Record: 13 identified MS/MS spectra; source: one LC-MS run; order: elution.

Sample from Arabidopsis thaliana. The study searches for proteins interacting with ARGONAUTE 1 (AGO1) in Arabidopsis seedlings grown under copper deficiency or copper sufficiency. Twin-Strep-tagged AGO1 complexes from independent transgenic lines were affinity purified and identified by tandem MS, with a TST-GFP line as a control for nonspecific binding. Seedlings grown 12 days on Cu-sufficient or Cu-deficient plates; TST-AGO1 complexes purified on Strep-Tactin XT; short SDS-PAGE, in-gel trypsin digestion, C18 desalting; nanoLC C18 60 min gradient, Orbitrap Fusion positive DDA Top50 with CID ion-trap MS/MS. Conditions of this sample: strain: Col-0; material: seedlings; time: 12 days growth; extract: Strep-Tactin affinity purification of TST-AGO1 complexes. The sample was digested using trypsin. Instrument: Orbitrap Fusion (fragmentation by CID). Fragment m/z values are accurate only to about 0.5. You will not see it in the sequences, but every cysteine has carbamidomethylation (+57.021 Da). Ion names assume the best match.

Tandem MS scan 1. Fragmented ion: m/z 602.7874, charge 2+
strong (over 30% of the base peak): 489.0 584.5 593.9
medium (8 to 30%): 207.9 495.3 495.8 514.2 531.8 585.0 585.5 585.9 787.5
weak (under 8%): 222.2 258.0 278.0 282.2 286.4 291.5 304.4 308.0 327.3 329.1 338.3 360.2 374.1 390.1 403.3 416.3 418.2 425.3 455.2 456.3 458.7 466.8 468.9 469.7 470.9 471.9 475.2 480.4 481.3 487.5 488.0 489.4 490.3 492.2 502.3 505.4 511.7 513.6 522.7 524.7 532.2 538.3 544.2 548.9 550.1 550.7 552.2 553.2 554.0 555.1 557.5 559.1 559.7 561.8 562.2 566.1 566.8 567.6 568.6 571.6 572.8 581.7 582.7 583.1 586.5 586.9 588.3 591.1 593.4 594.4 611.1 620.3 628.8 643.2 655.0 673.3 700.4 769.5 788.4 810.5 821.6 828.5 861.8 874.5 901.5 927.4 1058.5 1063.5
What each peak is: 278.0 (y2), 514.2 (y4), 700.4 (y6), 787.5 (y7), 874.5 (y8), 531.8 (y10++), 505.4 (b6), 562.2 (b7), 927.4 (b10), 1058.5 (b11), 544.2 (b7-H2O), 390.1 (a5), 593.9 (prec-H2O++), 788.4 (y7 13C)
Candidates, best first: {"AATSSSGEHVMK": 0.99}
Mods: none
Monoisotopic mass: 1203.5554 Da
Bonds covered: 8 of 11
Measured neutral mass: 1203.560 Da

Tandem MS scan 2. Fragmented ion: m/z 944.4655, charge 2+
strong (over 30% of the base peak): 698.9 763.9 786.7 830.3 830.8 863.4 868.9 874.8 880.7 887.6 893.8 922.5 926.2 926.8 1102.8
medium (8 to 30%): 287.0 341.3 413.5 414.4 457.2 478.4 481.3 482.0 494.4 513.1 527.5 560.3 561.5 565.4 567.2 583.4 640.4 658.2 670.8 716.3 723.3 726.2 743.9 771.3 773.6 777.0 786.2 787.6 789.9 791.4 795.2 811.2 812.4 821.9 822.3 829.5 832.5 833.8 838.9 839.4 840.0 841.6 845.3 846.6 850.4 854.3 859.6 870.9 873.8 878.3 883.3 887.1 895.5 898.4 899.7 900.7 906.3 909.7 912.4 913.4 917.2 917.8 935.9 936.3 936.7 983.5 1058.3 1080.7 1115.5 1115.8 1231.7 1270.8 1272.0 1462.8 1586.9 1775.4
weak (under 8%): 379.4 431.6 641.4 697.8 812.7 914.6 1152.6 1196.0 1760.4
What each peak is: 431.6 (y3), 560.3 (y4), 786.7 (y6), 1115.8 (y9), 773.6 (b10), 1102.8 (b13), 414.4 (y3-NH3), 583.4 (b8-H2O), 887.6 (y7 or b11), 983.5 (b12-H2O or y8-H2O), 935.9 (prec-H2O++), 787.6 (y6 13C)
Candidates, best first: {"SGSIGGAATANNTPEEQRK": 0.90}
Mods: none
Monoisotopic mass: 1886.9082 Da
Bonds covered: 4 of 18
Measured neutral mass: 1886.916 Da

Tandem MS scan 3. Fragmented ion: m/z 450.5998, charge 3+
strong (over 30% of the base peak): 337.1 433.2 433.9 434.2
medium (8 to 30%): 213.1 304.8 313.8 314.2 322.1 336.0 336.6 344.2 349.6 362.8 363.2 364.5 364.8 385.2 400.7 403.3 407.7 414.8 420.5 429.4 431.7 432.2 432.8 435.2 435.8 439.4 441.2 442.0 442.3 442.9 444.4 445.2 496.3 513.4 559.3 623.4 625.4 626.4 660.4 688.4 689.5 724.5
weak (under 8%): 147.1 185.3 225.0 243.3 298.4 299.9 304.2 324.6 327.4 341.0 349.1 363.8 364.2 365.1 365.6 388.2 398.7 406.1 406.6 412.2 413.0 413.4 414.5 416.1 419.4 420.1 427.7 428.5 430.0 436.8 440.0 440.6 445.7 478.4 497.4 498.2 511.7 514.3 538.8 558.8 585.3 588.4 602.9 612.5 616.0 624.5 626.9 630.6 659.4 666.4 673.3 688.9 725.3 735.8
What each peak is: 147.1 (y1), 496.3 (y4), 625.4 (y5), 362.8 (y6++), 385.2 (b3), 513.4 (b4), 314.2 (b5++), 497.4 (y4 13C), 514.3 (b4 13C)
Candidates, best first: {"RIDKLVEYSVK": 0.98}
Mods: none
Monoisotopic mass: 1348.7715 Da
Bonds covered: 6 of 10
Measured neutral mass: 1348.778 Da

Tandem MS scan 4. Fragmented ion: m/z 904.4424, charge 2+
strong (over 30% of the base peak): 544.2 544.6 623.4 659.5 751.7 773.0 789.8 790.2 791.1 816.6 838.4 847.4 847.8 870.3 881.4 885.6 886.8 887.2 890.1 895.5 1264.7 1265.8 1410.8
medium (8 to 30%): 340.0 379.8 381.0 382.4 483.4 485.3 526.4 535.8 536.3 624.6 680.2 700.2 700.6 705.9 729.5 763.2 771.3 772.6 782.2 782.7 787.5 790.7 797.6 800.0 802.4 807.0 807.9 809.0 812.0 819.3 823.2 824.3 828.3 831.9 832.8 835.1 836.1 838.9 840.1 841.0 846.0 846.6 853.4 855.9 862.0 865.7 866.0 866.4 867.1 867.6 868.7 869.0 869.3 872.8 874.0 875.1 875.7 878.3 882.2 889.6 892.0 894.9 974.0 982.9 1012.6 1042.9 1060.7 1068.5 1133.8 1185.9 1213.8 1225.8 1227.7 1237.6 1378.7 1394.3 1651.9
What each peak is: 544.6 (y4), 659.5 (y5), 875.7 (y7), 1410.8 (y11), 705.9 (y11++), 832.8 (y13++), 623.4 (b6), 1264.7 (b11), 526.4 (y4-H2O), 771.3 (y6-NH3), 895.5 (prec-H2O++), 1265.8 (b11 13C)
Candidates, best first: {"SGPRPQFYSEDQQIR": 0.90}
Mods: none
Monoisotopic mass: 1806.8649 Da
Bonds covered: 6 of 14
Measured neutral mass: 1806.870 Da

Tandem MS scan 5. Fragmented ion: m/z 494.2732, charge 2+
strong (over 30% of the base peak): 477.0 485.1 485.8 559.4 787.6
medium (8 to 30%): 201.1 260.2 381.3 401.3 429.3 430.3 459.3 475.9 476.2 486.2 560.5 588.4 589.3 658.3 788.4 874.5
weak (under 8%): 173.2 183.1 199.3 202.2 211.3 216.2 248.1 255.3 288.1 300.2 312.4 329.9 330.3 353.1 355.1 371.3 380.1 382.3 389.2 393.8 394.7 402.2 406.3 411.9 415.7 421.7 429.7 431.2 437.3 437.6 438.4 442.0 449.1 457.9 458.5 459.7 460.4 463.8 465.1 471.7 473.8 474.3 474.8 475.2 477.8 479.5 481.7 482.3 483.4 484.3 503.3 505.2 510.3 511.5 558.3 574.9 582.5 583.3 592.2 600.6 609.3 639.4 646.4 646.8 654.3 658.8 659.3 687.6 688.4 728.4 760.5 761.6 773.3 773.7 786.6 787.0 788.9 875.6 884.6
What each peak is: 260.2 (y2), 559.4 (y5), 688.4 (y6), 787.6 (y7), 201.1 (b2), 300.2 (b3), 429.3 (b4), 728.4 (b7), 183.1 (b2-H2O), 173.2 (a2), 401.3 (a4), 485.1 (prec-H2O++), 560.5 (y5 13C), 788.4 (y7 13C)
Candidates, best first: {"EAVEGELLK": 0.95}
Mods: none
Monoisotopic mass: 986.5284 Da
Bonds covered: 4 of 8
Measured neutral mass: 986.532 Da

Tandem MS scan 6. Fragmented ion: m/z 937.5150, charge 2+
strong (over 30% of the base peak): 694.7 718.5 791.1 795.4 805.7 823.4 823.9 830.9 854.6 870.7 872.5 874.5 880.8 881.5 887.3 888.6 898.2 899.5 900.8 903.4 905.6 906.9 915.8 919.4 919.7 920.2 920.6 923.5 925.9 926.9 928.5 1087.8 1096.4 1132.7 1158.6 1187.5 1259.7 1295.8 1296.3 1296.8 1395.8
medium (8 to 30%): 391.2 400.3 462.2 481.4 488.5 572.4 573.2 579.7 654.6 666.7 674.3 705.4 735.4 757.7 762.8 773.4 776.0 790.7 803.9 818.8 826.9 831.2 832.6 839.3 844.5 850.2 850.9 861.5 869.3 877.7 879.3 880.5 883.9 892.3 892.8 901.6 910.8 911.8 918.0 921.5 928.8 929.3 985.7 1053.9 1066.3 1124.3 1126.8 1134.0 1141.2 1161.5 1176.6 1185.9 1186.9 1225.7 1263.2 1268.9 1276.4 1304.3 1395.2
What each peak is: 400.3 (y4), 870.7 (y9), 985.7 (y10), 1132.7 (y11), 1295.8 (y12), 462.2 (b4-H2O), 872.5 (b7-NH3), 861.5 (a7), 928.5 (prec-H2O++)
Candidates, best first: {"ITHKVYFDISVGNPVGK": 0.90}
Mods: none
Monoisotopic mass: 1873.0098 Da
Bonds covered: 5 of 16
Measured neutral mass: 1873.015 Da

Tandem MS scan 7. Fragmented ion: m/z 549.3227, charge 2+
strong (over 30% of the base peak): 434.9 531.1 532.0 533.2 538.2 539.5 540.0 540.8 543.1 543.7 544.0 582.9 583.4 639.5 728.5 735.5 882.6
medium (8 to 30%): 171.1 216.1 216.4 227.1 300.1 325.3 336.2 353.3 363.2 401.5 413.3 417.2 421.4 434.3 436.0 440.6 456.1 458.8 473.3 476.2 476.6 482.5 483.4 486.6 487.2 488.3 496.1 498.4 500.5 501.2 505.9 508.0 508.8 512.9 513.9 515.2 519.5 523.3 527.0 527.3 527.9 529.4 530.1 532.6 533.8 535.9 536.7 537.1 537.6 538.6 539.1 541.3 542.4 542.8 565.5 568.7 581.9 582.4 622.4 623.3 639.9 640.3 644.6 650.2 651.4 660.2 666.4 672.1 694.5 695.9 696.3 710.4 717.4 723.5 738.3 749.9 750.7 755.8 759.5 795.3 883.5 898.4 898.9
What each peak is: 565.5 (y5), 622.4 (y6), 735.5 (y7), 882.6 (y8), 216.1 (b2), 363.2 (b3), 533.2 (b5), 540.0 (prec-H2O++), 623.3 (y6 13C), 883.5 (y8 13C)
Candidates, best first: {"SKFLGASLFK": 0.90}
Mods: none
Monoisotopic mass: 1096.6281 Da
Bonds covered: 4 of 9
Measured neutral mass: 1096.631 Da

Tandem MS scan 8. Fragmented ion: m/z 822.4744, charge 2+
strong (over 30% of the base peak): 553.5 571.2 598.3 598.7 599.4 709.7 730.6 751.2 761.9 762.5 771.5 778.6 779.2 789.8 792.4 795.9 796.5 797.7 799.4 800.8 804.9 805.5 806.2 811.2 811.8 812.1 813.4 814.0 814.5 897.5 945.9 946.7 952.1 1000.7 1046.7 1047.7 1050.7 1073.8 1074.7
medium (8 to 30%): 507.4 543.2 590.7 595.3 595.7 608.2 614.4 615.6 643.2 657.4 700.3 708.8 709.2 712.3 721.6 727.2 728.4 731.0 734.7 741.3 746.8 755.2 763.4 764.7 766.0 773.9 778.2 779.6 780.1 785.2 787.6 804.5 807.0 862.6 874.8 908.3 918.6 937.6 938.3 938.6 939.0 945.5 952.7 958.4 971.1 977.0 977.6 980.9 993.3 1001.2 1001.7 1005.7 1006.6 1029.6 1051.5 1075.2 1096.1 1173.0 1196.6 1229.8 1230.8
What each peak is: 598.7 (y6), 874.8 (y8), 945.9 (y9), 1073.8 (y10), 1173.0 (y11), 1229.8 (y12), 730.6 (y14++), 1046.7 (b10), 553.5 (b6-H2O), 1029.6 (b10-NH3), 813.4 (prec-H2O++)
Candidates, best first: {"ALTEGVKAFEPGLLAK": 0.99}
Mods: none
Monoisotopic mass: 1642.9294 Da
Bonds covered: 7 of 15
Measured neutral mass: 1642.934 Da

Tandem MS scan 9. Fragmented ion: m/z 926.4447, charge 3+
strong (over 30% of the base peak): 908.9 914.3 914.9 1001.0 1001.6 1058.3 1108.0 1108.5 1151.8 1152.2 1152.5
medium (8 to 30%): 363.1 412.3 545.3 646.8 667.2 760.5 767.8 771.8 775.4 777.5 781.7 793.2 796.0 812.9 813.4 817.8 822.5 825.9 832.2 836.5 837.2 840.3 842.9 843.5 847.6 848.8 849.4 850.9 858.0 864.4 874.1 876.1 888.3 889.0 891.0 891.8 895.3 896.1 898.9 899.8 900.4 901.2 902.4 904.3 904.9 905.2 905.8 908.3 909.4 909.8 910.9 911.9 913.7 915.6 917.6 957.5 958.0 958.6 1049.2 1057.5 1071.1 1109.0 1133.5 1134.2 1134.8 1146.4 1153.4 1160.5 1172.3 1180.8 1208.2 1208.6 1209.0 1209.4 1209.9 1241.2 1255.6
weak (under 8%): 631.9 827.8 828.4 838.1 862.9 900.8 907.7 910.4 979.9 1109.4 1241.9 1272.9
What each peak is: 775.4 (y7), 957.5 (y17++), 1001.0 (y18++), 1057.5 (y19++), 1108.0 (y20++), 1151.8 (y21++), 1208.2 (y22++), 363.1 (b3), 777.5 (b7), 864.4 (b8), 1152.5 (b21++), 914.9 (b17-H2O++)
Candidates, best first: {"AYQISTLSDFQYIDSGGRDQGSNVR": 0.90}
Mods: none
Monoisotopic mass: 2776.3052 Da
Bonds covered: 8 of 24
Measured neutral mass: 2776.312 Da

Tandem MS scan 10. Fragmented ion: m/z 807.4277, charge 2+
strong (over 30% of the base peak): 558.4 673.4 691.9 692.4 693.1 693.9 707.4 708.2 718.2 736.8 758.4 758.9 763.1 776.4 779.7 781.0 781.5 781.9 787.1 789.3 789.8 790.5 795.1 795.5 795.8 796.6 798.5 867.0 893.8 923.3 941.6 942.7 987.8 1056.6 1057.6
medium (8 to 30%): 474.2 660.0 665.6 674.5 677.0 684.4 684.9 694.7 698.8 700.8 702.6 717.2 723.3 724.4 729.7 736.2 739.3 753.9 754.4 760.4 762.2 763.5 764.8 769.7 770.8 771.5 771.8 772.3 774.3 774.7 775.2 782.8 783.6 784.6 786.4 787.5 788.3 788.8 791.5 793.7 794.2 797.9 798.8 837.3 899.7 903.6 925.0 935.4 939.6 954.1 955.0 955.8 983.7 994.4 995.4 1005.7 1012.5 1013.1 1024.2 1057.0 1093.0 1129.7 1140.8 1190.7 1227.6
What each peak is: 474.2 (y4), 941.6 (y8), 1056.6 (y9), 707.4 (y12++), 558.4 (b5), 673.4 (b6), 1012.5 (b9), 1227.6 (b11), 798.5 (prec-H2O++), 674.5 (b6 13C), 942.7 (y8 13C)
Candidates, best first: {"SLDELDPEIQSIVR": 0.90}
Mods: none
Monoisotopic mass: 1612.8308 Da
Bonds covered: 6 of 13
Measured neutral mass: 1612.841 Da

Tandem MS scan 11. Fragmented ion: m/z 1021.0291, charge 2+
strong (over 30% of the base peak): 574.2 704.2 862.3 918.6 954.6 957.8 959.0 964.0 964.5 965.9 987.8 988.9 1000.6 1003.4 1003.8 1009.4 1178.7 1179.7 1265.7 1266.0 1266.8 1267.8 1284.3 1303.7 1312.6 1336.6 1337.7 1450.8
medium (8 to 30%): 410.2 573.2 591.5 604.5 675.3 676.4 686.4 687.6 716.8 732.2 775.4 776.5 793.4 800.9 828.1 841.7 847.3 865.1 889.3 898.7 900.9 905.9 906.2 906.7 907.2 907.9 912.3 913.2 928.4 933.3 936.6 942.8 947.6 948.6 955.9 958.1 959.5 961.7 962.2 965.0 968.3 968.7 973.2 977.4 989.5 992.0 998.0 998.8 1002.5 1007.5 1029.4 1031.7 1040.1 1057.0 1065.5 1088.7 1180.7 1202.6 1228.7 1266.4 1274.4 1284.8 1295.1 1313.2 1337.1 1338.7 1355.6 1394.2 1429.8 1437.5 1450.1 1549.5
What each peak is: 604.5 (y6), 675.3 (y7), 918.6 (y10), 1178.7 (y12), 1265.7 (y13), 1336.6 (y14), 704.2 (b6), 775.4 (b7), 862.3 (b8), 959.5 (b9), 410.2 (b4-H2O), 573.2 (b5-H2O), 574.2 (b5-NH3), 686.4 (b6-H2O), 676.4 (a6)
Candidates, best first: {"EGQIYLASPYTAAASALTGR selected as M+1": 0.85, "none of these": 0.15}
Mods: none
Monoisotopic mass: 2039.0324 Da
Bonds covered: 7 of 19
Measured neutral mass: 2040.044 Da (M+1 peak)

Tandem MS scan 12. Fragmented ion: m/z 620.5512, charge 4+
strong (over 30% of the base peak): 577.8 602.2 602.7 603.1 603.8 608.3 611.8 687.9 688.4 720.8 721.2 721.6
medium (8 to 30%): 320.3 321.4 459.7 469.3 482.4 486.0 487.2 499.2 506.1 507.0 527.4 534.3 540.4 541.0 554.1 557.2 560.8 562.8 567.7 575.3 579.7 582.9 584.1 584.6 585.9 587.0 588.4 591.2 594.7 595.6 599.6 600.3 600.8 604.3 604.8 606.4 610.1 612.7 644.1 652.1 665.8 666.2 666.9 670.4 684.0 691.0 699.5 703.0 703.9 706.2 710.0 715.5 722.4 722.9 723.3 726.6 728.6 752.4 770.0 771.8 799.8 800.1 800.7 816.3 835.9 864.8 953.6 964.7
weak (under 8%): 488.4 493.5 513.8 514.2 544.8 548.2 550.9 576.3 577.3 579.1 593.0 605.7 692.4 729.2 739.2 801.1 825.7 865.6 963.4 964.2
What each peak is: 550.9 (y9++), 665.8 (y11++), 800.7 (y14++), 687.9 (y19+++), 720.8 (y20+++), 320.3 (b3), 752.4 (b7), 575.3 (b12++), 548.2 (b5-H2O)
Candidates, best first: {"DGFVM[Oxidation]GEGAGVLVMESLEHAMKR": 0.98}
Mods: oxidation on M5
Monoisotopic mass: 2478.1705 Da
Bonds covered: 6 of 22
Measured neutral mass: 2478.176 Da

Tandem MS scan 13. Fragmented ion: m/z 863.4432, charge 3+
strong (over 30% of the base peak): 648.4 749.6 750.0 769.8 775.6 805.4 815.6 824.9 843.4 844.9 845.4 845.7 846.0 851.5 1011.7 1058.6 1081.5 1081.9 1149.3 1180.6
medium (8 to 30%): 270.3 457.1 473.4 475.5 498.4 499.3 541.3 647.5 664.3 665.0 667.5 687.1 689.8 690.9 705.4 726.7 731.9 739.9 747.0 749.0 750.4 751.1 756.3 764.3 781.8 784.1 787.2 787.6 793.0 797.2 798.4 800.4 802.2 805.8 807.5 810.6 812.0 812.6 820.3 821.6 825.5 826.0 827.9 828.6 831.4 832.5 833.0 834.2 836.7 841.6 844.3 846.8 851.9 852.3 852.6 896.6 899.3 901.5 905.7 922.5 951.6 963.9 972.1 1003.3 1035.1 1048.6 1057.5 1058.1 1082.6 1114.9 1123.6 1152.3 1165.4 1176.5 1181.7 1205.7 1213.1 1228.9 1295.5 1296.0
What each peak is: 705.4 (y6), 1081.5 (y9), 647.5 (y11++), 1123.6 (b10), 648.4 (b12++), 812.0 (b15++), 1057.5 (b19++), 1180.6 (y10 or b11)
Candidates, best first: {"PDKNIVEDVIGDLVDNFTETVQK": 0.90}
Mods: none
Monoisotopic mass: 2587.3017 Da
Bonds covered: 6 of 22
Measured neutral mass: 2587.308 Da